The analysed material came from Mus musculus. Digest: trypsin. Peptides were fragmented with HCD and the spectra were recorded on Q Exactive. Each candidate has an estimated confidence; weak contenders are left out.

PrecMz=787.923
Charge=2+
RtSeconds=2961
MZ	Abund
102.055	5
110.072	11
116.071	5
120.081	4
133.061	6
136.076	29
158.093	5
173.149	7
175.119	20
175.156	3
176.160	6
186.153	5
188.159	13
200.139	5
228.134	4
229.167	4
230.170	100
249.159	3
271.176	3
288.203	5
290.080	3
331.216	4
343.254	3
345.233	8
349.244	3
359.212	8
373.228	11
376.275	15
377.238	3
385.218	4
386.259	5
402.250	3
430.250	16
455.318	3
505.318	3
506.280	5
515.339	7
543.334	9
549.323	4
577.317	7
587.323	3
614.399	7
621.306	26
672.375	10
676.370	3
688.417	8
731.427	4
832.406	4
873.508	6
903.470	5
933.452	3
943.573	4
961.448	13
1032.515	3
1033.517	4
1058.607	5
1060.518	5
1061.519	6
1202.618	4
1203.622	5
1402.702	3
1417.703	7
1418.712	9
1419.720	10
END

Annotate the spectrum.
102.055 imm E | 158.093 y1-NH3 | 175.119 y1 | 230.170 tag ion | 271.176 y2-NH3 | 288.203 y2 | 345.233 a1 | 373.228 b1 | 385.218 y3-NH3 | 402.250 y3 | 430.250 b2 | 543.334 b3 | 614.399 y5 | 672.375 b4 | 832.406 b5 | 903.470 y7 | 933.452 a6 | 961.448 b6 | 1032.515 y8 | 1060.518 b7 | 1061.519 b7 M+1 | 1202.618 y10 | 1203.622 y10 M+1

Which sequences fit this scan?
{"(+229.16)-E(+14.02)GIEC(+57.02)EVINLR": "fairly confident, 90%"}

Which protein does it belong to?
Pyruvate dehydrogenase E1 component subunit beta, mitochondrial (Pdhb, Q9D051), residues 259 to 269.

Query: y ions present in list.
y1, y2, y3, y5, y7, y8 and y10.

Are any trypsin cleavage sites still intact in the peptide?
No.

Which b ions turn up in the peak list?
b1, b2, b3, b4, b5, b6 and b7.